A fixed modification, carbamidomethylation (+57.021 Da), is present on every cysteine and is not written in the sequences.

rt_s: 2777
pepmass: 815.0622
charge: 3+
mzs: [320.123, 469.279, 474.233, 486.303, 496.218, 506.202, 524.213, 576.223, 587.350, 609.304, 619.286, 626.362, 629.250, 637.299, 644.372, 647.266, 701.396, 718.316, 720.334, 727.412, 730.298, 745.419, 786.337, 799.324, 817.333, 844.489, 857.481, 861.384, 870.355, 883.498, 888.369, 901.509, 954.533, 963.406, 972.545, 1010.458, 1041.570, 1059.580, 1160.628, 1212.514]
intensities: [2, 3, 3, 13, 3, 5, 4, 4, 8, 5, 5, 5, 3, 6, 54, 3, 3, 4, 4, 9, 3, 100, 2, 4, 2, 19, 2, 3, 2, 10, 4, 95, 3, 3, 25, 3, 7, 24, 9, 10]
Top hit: YSSWITGNTSDATSAGVTGTPTLR - confident, 99%
Precursor error: -0.6 ppm | Share of listed intensity explained: 91% | Protein: Thioredoxin-like fold domain-containing protein (CMN_00570, A0AAI8ZGI9) | Residues: 210-233
Labelled peaks: 745.42 y7 | 901.51 y9 | 644.37 y6 | 972.55 y10 | 1059.58 y11 | 844.49 y8 | 486.30 y4 | 883.50 y9-18 | 1212.51 b11 | 1160.63 y12 | 727.41 y7-18 | 587.35 y5 | 1041.57 y11-18 | 637.30 b5 | 609.30 a5 | 619.29 b5-18 | 506.20 b4-18 | 626.36 y6-18 | 720.33 b6-18 | 524.21 b4 | 954.53 y10-18 | 469.28 y4-17 | 1010.46 b9 | 474.23 SSWI internal | 496.22 a4 | 320.12 b3-18

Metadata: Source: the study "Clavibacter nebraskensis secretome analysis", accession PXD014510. Species of origin: Clavibacter nebraskensis NCPPB 2581. Sample conditions: material: bacterial secretome; strain: DOAB232 (weakly aggressive); medium: tomato xylem sap (non-host). The proteins underwent trypsin digestion. These spectra were measured on Q Exactive.